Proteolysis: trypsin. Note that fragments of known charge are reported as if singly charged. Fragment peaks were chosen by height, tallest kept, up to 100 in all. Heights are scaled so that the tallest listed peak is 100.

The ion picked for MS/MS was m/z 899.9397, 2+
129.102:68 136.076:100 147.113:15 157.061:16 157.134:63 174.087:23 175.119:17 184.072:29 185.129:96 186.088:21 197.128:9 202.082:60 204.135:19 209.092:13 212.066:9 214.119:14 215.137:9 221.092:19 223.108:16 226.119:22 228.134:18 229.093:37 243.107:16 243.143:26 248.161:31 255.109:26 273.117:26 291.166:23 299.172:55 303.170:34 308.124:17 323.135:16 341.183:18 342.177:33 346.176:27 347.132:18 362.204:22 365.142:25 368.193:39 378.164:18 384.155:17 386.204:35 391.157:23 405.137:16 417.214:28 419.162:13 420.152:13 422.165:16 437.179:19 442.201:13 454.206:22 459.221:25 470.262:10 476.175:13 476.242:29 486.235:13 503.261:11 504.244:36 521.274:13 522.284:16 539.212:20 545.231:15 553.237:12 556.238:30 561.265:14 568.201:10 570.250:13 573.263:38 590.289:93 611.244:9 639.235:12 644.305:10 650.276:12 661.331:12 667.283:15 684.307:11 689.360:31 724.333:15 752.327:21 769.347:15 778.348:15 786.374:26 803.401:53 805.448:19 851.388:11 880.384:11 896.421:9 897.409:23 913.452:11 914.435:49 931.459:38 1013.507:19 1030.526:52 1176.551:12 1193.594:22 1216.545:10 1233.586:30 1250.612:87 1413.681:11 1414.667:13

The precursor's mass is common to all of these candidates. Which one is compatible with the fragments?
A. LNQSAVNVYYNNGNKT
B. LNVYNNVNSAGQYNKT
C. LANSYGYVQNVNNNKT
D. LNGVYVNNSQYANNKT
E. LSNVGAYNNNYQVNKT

C: LANSYGYVQNVNNNKT. Count of matched b and y ions: 4 for A, 5 for B, 15 for C, 5 for D and 2 for E.

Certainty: very strong
Fragment matches:
* 136.076 = imm Y
* 157.134 = a2
* 174.087 = int. NS-CO
* 184.072 = int. NS-H2O
* 185.129 = b2
* 186.088 = int. AN
* 202.082 = int. NS
* 214.119 = int. NV
* 221.092 = int. YG
* 228.134 = int. VQ
* 229.093 = int. NN
* 243.107 = int. QN
* 243.143 = int. NK
* 248.161 = y2
* 255.109 = int. ANS-H2O
* 273.117 = int. ANS
* 299.172 = b3
* 308.124 = int. SYG
* 342.177 = int. VQN
* 362.204 = y3
* 368.193 = b4-H2O
* 384.155 = int. YGY
* 386.204 = b4
* 422.165 = int. NSYG
* 459.221 = y4-NH3
* 476.242 = y4
* 573.263 = y5-NH3
* 590.289 = y5
* 689.360 = y6
* 752.327 = b7-NH3
* 769.347 = b7
* 786.374 = y7-NH3
* 803.401 = y7
* 851.388 = b8-NH3
* 913.452 = y8-H2O
* 914.435 = y8-NH3
* 931.459 = y8
* 1013.507 = y9-NH3
* 1030.526 = y9
* 1193.594 = y10
* 1233.586 = y11-NH3
* 1250.612 = y11
* 1413.681 = y12